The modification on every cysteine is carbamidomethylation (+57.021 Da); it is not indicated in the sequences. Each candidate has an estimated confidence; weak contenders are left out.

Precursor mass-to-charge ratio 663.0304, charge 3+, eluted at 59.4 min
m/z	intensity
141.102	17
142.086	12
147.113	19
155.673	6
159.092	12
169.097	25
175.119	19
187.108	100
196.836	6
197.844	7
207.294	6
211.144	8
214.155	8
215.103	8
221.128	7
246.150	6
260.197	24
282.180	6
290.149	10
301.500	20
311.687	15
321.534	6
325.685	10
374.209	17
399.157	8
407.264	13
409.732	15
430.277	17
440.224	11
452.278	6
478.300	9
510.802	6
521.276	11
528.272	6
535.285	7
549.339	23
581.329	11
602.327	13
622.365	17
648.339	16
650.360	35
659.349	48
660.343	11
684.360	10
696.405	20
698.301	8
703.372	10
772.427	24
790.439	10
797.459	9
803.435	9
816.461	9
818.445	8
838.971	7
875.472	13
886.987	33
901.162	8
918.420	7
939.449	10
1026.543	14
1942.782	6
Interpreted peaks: y_1 = 147.113 | y_2 = 260.197 | y_3 = 407.264 | y_4 = 478.300 | y_5 = 549.339 | y_6 = 696.405 | y_7 = 797.459 | y_17++ = 886.987 | b_2 = 215.103 | a_2 = 187.108 | internal-LPA = 282.180 | internal-FAA = 290.149 | internal-PADR = 440.224 | internal-PADRPL = 650.360
Rank 1: DVPADRPLPAGTTFAAFLK
Estimated confidence: 0.99
Formula: C92H143N23O26
Monoisotopic mass: 1986.0575 Da
Error: +6.0 ppm
Intensity explained: 37%
Bond coverage: 8 of 18
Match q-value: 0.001
Neutral mass: 1986.069 Da
Order not fixed by the main ion series: D1-V2, P3-T12

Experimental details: The sample was obtained from Streptomyces peucetius subsp. caesius. Protein cleavage by trypsin. Data were collected with HCD fragmentation on Q Exactive HF.